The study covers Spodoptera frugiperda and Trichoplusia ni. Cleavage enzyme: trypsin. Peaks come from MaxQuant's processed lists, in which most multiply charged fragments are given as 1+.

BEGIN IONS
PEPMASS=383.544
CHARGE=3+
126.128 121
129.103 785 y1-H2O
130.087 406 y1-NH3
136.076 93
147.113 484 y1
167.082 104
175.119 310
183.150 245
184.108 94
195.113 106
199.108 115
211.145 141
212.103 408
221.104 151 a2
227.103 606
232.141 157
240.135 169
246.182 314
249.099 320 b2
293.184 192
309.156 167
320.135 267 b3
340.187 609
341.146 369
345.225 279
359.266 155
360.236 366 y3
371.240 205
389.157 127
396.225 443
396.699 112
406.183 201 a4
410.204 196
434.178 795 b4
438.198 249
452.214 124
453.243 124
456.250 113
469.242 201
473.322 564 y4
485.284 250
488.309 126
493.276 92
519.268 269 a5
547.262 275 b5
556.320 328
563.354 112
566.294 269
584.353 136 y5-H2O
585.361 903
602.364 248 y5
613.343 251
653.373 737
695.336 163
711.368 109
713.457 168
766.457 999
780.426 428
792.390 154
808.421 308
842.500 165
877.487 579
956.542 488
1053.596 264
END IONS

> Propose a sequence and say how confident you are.
[Gln->pyro-Glu]-QHANIEIGRK (confidence 99%)